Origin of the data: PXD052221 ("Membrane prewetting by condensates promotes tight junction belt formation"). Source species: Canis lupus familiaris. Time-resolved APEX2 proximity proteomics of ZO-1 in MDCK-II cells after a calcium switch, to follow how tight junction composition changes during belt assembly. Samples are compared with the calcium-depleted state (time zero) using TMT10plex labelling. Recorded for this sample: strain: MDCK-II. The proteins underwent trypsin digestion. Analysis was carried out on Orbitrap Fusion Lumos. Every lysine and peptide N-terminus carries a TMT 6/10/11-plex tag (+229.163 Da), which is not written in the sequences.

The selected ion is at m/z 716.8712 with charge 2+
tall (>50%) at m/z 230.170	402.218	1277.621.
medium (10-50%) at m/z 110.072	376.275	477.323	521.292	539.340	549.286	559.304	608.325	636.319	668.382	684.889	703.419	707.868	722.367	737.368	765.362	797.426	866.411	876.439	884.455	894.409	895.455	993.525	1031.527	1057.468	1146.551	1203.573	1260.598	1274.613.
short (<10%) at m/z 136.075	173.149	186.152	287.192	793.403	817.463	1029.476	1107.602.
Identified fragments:
376.28 y1 +K
539.34 y2 +Y
668.38 y3 +E
797.43 y4 +E
884.46 y5 +S
1031.53 y6 +F
1146.55 y7 +D
287.19 b1 +G
402.22 b2 +D
549.29 b3 +F
636.32 b4 +S
765.36 b5 +E
894.41 b6 +E
1057.47 b7 +Y
521.29 a3
608.33 a4
737.37 a5
866.41 a6
1029.48 a7
707.87 p-H2O^2+
136.08 imm Y
230.17 intact tag
Likeliest peptide: GDFSEEYK
Confidence: confident, 99%
Close rivals: n/a
PTMs: only the fixed ones
Molecular formula: C59[13C]8H99N11[15N]2O21
Precursor mass error: -0.6 ppm
Bond coverage: 7 of 7
Order not shown by the fragments: none